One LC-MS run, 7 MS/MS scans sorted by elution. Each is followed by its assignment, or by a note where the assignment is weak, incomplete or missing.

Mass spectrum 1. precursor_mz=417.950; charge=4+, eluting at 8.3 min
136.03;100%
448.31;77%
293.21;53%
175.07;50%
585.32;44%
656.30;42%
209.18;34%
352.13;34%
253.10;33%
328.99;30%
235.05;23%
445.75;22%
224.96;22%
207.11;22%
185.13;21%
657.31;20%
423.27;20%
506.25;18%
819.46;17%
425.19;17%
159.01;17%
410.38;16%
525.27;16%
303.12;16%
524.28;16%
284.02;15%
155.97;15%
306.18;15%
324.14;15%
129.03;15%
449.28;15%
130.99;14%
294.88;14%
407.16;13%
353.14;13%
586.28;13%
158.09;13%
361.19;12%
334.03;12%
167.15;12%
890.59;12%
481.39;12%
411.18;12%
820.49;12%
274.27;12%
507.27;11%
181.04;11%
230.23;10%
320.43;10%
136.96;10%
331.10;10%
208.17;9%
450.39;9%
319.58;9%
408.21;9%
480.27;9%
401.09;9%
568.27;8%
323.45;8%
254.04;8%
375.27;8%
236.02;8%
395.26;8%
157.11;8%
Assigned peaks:
  175.07 y1 +R
  361.19 y3 +AD
  448.31 y4 +S
  585.32 y5 +H
  293.21 y5(2+)
  656.30 y6 +A
  819.46 y7 +Y
  890.59 y8 +A
  445.75 y8(2+)
  481.39 y9(2+) +A
  352.13 b3 +VN[+0.9840]H
  423.27 b4 +A
  524.28 b5 +T
  158.09 y1-NH3
  568.27 y5-NH3
  506.25 b5-H2O
  324.14 a3
  395.26 a4
  410.38 y7(2+) or y12-H2O(3+)
  136.03 imm(Y)
  449.28 y4 iso1
  586.28 y5 iso1
  657.31 y6 iso1
  820.49 y7 iso1
Interpretation: VN[+0.9840]HATPSAAYAHSADR
Confidence: highly likely
Matched intensity: 53%
Bond coverage: 11 of 15
Measured neutral mass: 1667.771 Da

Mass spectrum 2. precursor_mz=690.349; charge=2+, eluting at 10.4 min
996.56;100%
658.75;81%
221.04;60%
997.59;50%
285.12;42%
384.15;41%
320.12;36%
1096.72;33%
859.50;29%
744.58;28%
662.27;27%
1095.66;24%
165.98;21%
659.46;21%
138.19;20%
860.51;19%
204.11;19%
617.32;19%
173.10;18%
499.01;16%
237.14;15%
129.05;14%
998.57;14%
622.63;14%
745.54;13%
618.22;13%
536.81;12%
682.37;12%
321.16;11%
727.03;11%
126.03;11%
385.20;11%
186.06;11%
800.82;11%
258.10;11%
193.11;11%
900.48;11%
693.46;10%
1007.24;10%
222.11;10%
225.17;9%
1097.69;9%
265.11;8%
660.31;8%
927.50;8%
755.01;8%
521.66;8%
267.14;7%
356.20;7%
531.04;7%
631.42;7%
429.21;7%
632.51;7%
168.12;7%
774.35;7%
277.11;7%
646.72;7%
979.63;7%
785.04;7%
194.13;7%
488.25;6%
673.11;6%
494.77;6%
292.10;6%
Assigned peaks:
  631.42 y5
  744.58 y6 +I
  859.50 y7 +N[+0.9840]
  996.56 y8 +H
  499.01 y8(2+)
  1095.66 y9 +V
  617.32 y10(2+) +H
  285.12 b2 +M[+15.9949]H
  384.15 b3 +V
  258.10 y2-H2O
  979.63 y8-NH3
  267.14 b2-H2O
  356.20 a3
  385.20 b3 iso1
  745.54 y6 iso1
  860.51 y7 iso1
  997.59 y8 iso1
Interpretation: M[+15.9949]HVHN[+0.9840]INQITR
Confidence: about even
Other contenders: M[+15.9949]HVHNIN[+0.9840]QITR (less likely); M[+15.9949]HVHNINQ[+0.9840]ITR (less likely)
Measured neutral mass: 1378.683 Da

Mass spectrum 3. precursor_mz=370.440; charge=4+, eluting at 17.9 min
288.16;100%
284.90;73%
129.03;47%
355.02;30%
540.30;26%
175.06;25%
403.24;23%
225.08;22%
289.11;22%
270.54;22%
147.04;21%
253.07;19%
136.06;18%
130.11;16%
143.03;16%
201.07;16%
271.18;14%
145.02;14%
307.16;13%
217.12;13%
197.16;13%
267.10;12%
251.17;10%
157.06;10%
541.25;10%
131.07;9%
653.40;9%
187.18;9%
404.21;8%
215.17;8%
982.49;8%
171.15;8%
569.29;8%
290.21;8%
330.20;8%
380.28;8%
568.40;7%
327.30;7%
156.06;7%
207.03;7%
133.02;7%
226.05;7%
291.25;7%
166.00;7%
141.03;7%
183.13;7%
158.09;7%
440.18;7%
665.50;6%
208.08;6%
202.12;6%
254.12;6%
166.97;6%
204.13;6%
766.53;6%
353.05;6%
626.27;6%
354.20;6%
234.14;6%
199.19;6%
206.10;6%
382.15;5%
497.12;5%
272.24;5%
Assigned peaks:
  175.06 y1 +R
  288.16 y2 +L
  403.24 y3 +N[+0.9840]
  540.30 y4 +H
  270.54 y4(2+)
  653.40 y5 +I
  327.30 y5(2+)
  766.53 y6 +L
  982.49 y8 +SE
  145.02 b2 +SG
  497.12 b6
  157.06 y1-H2O
  271.18 y2-NH3
  404.21 y3 iso1
  541.25 y4 iso1
Interpretation: SGGASHSELIHN[+0.9840]LR
Confidence: almost certain
Matched intensity: 33%
Bond coverage: 8 of 13
From protein: Protein-L-isoaspartate(D-aspartate) O-methyltransferase (PCMT1, P80895)
Measured neutral mass: 1477.731 Da

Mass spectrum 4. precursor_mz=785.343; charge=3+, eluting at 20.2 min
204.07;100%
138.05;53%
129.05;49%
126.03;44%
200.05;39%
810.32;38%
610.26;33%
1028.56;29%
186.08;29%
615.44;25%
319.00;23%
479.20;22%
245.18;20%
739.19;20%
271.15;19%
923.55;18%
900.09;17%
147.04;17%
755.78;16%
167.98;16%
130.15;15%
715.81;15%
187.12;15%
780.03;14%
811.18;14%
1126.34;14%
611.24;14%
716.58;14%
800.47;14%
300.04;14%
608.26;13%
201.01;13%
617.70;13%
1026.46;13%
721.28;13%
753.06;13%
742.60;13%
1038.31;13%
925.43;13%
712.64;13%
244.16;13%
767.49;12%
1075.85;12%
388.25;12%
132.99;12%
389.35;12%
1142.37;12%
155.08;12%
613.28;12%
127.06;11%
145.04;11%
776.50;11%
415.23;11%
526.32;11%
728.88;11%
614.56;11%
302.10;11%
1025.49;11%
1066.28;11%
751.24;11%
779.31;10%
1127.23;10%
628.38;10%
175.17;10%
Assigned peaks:
  147.04 y1 +K
  204.07 y2 +G
  319.00 y3 +D
  479.20 y4 +C[+57.0215]
  610.26 y5 +M
  739.19 y6 +E
  810.32 y7 +A
  923.55 y8 +L
  1038.31 y9 +D
  742.60 y19(3+)
  129.05 b2 +AG
  200.05 b3 +A
  615.44 b6 +VC[+57.0215]R
  1026.46 b10
  715.81 b13(2+) +EC[+57.0215]D
  186.08 y2-H2O
  302.10 y3-NH3
  721.28 y6-H2O
  779.31 precursor-H2O(3+)
  611.24 y5 iso1
  811.18 y7 iso1
Interpretation: AGAVC[+57.0215]RPAKDEC[+57.0215]DLAEMC[+57.0215]DGK picked at isotope +1
Confidence: almost certain
Matched intensity: 45%
Bond coverage: 13 of 20
From protein: ADAM metallopeptidase domain 28 (ADAM28, A0A0B8S0C4)
Measured neutral mass: 2353.007 Da (M+1 peak)

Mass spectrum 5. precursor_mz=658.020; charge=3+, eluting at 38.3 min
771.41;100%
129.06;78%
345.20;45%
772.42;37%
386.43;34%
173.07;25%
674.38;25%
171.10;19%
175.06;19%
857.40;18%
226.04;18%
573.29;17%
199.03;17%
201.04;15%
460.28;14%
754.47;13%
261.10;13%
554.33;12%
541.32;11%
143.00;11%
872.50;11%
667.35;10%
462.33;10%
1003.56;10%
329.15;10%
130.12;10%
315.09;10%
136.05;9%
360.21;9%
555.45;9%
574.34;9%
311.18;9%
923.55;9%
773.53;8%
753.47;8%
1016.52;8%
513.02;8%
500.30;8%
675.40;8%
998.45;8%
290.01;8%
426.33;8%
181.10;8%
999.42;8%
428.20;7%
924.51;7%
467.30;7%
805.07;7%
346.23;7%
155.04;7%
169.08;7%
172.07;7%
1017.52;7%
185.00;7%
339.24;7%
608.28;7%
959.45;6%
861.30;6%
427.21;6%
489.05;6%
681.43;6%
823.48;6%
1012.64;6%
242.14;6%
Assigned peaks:
  175.06 y1 +R
  345.20 y3 +GL
  460.28 y4 +D
  573.29 y5 +I
  674.38 y6 +T
  771.41 y7 +P
  386.43 y7(2+)
  872.50 y8 +T
  959.45 y9 +S
  1016.52 y10 +G
  201.04 b2 +SL
  329.15 b3 +K
  426.33 b4 +P
  242.14 b5(2+) +G
  554.33 b6 +A
  667.35 b7 +L
  754.47 b8 +S
  753.47 y7-H2O
  998.45 y10-H2O
  311.18 b3-H2O
  173.07 a2 or y3(2+)
  675.40 y6 iso1
  772.42 y7 iso1
  1017.52 y10 iso1
Interpretation: SLKPGALSN[+0.9840]SGSTPTIDGLR
Confidence: highly likely
Other contenders: SLKPGALSNSGSTPTIDGLR picked at isotope +1 (less likely)
Matched intensity: 51%
Bond coverage: 16 of 19
From protein: STAM-binding protein (STAMBP, A0A5G2R7W0)
Measured neutral mass: 1971.038 Da

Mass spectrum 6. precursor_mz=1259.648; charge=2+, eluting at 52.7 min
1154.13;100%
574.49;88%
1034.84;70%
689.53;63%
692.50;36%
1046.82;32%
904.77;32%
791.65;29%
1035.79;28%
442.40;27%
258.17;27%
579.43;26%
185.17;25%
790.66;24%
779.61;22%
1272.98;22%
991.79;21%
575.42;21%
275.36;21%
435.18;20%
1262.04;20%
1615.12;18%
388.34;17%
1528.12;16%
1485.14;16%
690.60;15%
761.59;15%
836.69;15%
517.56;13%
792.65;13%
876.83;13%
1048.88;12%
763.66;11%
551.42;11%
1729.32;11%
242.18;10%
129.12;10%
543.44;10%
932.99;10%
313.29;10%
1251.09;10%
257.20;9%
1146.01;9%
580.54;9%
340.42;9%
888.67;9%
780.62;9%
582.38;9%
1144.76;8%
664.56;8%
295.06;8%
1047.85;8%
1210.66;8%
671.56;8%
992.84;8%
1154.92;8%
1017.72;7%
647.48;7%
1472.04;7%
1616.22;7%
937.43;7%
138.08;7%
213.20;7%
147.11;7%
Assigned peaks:
  275.36 y2 +QK
  388.34 y3 +I
  517.56 y4 +E
  574.49 y5 +G
  689.53 y6 +N[+0.9840]
  790.66 y7 +T
  937.43 y8 +F
  1034.84 y9 +P
  1528.12 y14
  1615.12 y15 +S
  213.20 b2 +VI
  791.65 b7
  904.77 b8 +L
  991.79 b9 +S
  1048.88 b10 +G
  1146.01 b11 +P
  1485.14 b14 +LPE
  1729.32 b16 +PF
  671.56 y6-H2O
  1017.72 y9-NH3
  763.66 a7
  876.83 a8
  1251.09 precursor-H2O(2+)
  575.42 y5 iso1
  690.60 y6 iso1
  792.65 b7 iso1
  992.84 b9 iso1
  1035.79 y9 iso1
  1616.22 y15 iso1
Interpretation: VIPSQEHLSGPLPEPFTN[+0.9840]GEIQK
Confidence: highly likely
Matched intensity: 51%
Bond coverage: 14 of 22
Measured neutral mass: 2517.281 Da

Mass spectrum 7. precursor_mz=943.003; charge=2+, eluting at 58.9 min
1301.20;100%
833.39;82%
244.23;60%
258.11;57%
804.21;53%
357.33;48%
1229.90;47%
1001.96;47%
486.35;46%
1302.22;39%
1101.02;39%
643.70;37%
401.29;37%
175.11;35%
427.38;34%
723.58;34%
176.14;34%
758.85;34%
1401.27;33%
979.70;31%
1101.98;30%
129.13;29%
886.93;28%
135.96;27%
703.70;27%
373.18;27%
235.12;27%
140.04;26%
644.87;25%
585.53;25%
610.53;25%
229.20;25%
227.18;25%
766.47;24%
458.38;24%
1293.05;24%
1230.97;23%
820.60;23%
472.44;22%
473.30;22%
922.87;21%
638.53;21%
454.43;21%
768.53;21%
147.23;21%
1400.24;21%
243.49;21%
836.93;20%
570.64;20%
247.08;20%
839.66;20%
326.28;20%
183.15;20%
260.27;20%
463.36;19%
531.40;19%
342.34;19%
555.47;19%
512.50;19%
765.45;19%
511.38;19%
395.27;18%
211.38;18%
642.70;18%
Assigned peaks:
  175.11 y1 +R
  401.29 y3 +LL
  643.70 y5 +IE
  758.85 y6 +N[+0.9840]
  1001.96 y8 +DK
  1101.02 y9 +V
  1229.90 y10 +E
  1301.20 y11 +A
  1400.24 y12 +V
  229.20 b2 +LD
  357.33 b3 +Q
  486.35 b4 +E
  585.53 b5 +V
  512.50 y4-H2O
  211.38 b2-H2O
  638.53 b6-H2O
  768.53 b7-NH3
  458.38 a4
  886.93 y7 or y15(2+)
  1101.98 y9 iso1
  1230.97 y10 iso1
  1302.22 y11 iso1
Interpretation: LDQEVAEVDKN[+0.9840]IELLR
Confidence: highly likely
Matched intensity: 40%
Bond coverage: 11 of 15
Measured neutral mass: 1883.991 Da

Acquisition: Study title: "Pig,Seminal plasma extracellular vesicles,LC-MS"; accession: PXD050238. Biological source: Sus scrofa domesticus. Extracellular vesicles isolated from seminal plasma by differential ultracentrifugation and 0.22 µm filtration; lysed in 8 M urea, reduced, alkylated, trypsin-digested by FASP; C18 nano-LC with 12-step separation on Orbitrap Fusion, data-dependent MS/MS. Sample conditions: strain: Yorkshire; material: seminal plasma extracellular vesicles; extract: ultracentrifugation-isolated vesicles, urea lysis, FASP trypsin digest. The protein sample was treated with trypsin for digestion. Fragmentation was carried out by HCD, with Orbitrap Fusion as the instrument. Fragment m/z values are accurate only to about 0.5.